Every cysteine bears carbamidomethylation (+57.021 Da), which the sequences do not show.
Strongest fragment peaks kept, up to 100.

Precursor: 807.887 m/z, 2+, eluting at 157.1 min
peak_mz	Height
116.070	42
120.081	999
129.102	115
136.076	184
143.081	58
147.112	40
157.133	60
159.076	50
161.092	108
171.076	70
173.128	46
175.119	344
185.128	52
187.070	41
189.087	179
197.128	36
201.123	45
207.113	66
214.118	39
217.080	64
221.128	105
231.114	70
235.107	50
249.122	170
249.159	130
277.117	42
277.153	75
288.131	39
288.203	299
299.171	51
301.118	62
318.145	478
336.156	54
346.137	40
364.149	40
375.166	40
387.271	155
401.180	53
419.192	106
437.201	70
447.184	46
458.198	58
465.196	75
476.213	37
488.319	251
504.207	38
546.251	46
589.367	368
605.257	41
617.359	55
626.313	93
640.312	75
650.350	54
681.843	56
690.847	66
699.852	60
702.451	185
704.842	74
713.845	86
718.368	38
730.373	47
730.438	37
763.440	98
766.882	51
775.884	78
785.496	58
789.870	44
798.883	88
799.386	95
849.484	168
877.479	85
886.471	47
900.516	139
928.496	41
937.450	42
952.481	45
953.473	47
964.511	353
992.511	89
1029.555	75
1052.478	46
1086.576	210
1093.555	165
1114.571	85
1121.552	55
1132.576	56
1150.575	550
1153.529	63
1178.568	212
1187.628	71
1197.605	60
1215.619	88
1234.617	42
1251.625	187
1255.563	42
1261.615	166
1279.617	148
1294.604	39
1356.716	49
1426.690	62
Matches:
#1 TSFT(+27.99)GEDM(+15.99)LTTVLR - good
Molecular formula: C68H111N17O26S | Calculated monoisotopic mass: 1613.7607 Da | Explained intensity: 65% | Backbone bonds with an ion: 12 of 13 | Residues the ladder does not order: T1-S2
Peak labels: [(120.08, "F immonium"), (1150.58, "y10"), (318.15, "b3-H2O"), (589.37, "y5"), (964.51, "y8"), (175.12, "y1"), (288.20, "y2"), (488.32, "y4"), (1086.58, "y10-CH4SO"), (702.45, "y6"), (189.09, "b2"), (249.12, "internal FT(+27.99)-CO"), (849.48, "y7"), (1261.62, "y11-H2O"), (1093.56, "y9"), (387.27, "y3"), (1279.62, "y11"), (900.52, "y8-CH4SO"), (161.09, "a2"), (799.39, "parent-H2O++ 13C"), (798.88, "parent-H2O++"), (1215.62, "y11-CH4SO"), (713.85, "y12++"), (775.88, "parent-CH4SO++"), (465.20, "b4"), (640.31, "y11++"), (1029.56, "y9-CH4SO"), (704.84, "y12-H2O++"), (171.08, "b2-H2O"), (437.20, "a4"), (207.11, "internal SF-CO"), (1426.69, "y12"), (681.84, "y12-CH4SO++"), (336.16, "b3"), (235.11, "internal SF"), (159.08, "internal T(+27.99)G-CO"), (447.18, "b4-H2O"), (173.13, "internal TV-CO"), (201.12, "internal TV"), (277.12, "internal FT(+27.99)"), (187.07, "internal T(+27.99)G"), (346.14, "internal SFT(+27.99)-H2O"), (364.15, "internal SFT(+27.99)"), (504.21, "b5-H2O")]

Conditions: The study examines how naturally resistant marine Synechococcus cyanobacteria resist infection by specialist and generalist cyanophages, and whether resistance acts outside the cell (blocking entry) or inside it (arrest during infection). Proteomics was run on cyanobacterial cultures infected with cyanophages, plus an uninfected culture. Sample details: organism: Synechococcus; treatment: cyanophage infection. Enzyme used for proteolysis: trypsin. Fragmentation was carried out by HCD, with Q Exactive as the instrument.